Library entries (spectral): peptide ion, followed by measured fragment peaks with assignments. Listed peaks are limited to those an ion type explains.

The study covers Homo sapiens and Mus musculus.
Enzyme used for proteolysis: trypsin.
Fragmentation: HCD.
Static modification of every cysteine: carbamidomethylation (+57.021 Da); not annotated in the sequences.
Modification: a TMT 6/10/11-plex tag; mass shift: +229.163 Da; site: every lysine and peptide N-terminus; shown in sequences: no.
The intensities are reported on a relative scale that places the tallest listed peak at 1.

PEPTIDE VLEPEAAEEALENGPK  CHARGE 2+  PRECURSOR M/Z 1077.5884
mz:227.103 intensity:0.05 id:int EP
mz:230.169 intensity:1.00 id:whole tag
mz:298.137 intensity:0.06 id:int PEA
mz:301.244 intensity:0.24 id:a1
mz:329.238 intensity:0.53 id:b1
mz:376.276 intensity:0.31 id:y1
mz:442.322 intensity:0.37 id:b2
mz:473.328 intensity:0.28 id:y2
mz:530.350 intensity:0.22 id:y3
mz:543.370 intensity:0.16 id:a3
mz:571.365 intensity:0.68 id:b3
mz:644.393 intensity:0.25 id:y4
mz:773.439 intensity:0.11 id:y5
mz:797.458 intensity:0.09 id:b5
mz:868.497 intensity:0.10 id:b6
mz:886.503 intensity:0.10 id:y6
mz:939.518 intensity:0.07 id:b7
mz:957.541 intensity:0.10 id:y7
mz:1068.573 intensity:0.17 id:b8
mz:1086.607 intensity:0.05 id:y8
mz:1197.630 intensity:0.10 id:b9
mz:1268.666 intensity:0.12 id:b10
mz:1286.682 intensity:0.06 id:y10
mz:1381.741 intensity:0.07 id:b11
mz:1510.765 intensity:0.05 id:b12
mz:1583.794 intensity:0.26 id:y13
Assignment confidence: 0.99